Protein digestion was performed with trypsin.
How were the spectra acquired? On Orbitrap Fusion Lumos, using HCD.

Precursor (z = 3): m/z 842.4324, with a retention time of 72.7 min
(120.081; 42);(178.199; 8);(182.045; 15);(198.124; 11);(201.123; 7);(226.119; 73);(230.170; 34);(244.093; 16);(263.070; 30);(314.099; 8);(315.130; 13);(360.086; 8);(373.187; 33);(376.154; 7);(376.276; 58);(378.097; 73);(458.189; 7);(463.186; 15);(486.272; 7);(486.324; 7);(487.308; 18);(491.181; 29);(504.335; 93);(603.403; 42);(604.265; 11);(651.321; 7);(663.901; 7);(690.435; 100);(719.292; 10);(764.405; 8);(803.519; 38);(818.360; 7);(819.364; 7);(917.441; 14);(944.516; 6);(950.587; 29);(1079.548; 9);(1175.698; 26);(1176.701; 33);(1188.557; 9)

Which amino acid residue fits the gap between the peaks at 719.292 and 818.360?
The observed gap, 99.068, agrees with the residue mass of valine (V), 99.068.

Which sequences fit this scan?
DM[Oxidation]DLIDVNEAFAPQFLSVQK[TMT6plex], probability 99%

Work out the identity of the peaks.
120.08	immonium F
198.12	internal PQ-CO
201.12	internal LS
226.12	internal PQ
230.17	cleaved tag
244.09	internal NE
263.07	b(2)
314.10	b(3)-CH4SO
315.13	internal NEA
360.09	b(3)-H2O
373.19	internal PQF
376.15	internal M[Oxidation]DL
376.28	y(1)
378.10	b(3)
458.19	internal DVNE
463.19	a(4)
486.27	internal PQFL
486.32	y(2)-H2O
487.31	y(2)-NH3
491.18	b(4)
504.34	y(2)
603.40	y(3)
604.27	b(5)
690.44	y(4)
719.29	b(6)
803.52	y(5)
818.36	b(7)
950.59	y(6)
1175.70	y(8)
1176.70	y(8) 13C

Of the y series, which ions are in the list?
y1, y2, y3, y4, y5, y6 and y8.

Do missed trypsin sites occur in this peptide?
None.

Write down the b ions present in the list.
b2, b3, b4, b5, b6 and b7.

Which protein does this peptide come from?
3-ketoacyl-CoA thiolase, mitochondrial (Acaa2, Q8BWT1), residues 313 to 332.